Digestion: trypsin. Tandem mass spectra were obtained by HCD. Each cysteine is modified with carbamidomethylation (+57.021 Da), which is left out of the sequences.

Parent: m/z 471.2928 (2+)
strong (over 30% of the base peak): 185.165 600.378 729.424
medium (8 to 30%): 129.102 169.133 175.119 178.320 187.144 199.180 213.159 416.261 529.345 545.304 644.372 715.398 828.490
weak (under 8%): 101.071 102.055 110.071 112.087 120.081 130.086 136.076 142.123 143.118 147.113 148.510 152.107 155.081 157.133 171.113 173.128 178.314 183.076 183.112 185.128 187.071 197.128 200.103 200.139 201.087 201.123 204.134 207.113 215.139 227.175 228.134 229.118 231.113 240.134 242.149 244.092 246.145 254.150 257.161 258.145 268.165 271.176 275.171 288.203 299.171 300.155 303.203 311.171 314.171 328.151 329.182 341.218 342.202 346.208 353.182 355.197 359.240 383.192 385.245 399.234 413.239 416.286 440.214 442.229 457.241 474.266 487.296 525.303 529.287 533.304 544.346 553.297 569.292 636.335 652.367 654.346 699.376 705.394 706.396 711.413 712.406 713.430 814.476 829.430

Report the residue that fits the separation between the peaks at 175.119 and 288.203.
The step is 113.084; leucine or isoleucine (L/I) has residue mass 113.084 and matches it.

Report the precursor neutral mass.
The neutral mass is 940.571 Da, from (m/z − 1.00728) × 2.

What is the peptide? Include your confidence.
LVEALGAIR (confidence 0.99)

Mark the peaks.
* 102.055 = immonium E
* 112.087 = immonium R-NH3
* 143.118 = int(LG-CO)
* 157.133 = int(AL-CO)
* 171.113 = int(LG)
* 175.119 = y(1)+
* 183.076 = int(EA-H2O)
* 185.128 = int(AL)
* 185.165 = a(2)+
* 201.087 = int(EA)
* 201.123 = int(VE-CO)
* 213.159 = b(2)+
* 229.118 = int(VE)
* 242.149 = int(ALG)
* 271.176 = y(2)-NH3+
* 288.203 = y(2)+
* 300.155 = int(VEA)
* 314.171 = int(EAL)
* 342.202 = b(3)+
* 359.240 = y(3)+
* 385.245 = a(4)+
* 399.234 = y(4)-NH3+
* 413.239 = b(4)+
* 416.261 = y(4)+
* 529.345 = y(5)+
* 600.378 = y(6)+
* 711.413 = y(7)-H2O+
* 729.424 = y(7)+
* 828.490 = y(8)+
Probable co-eluting peptide: LTPVGEGIVAQAQK, charge 3, m/z 470.94; its peaks: y(1)+ 147.113, b(2)+ 215.139, y(2)+ 275.171, y(3)+ 346.208, y(4)+ 474.266, y(5)+ 545.304, y(6)+ 644.372, b(7)+ 654.346, y(8)+ 814.476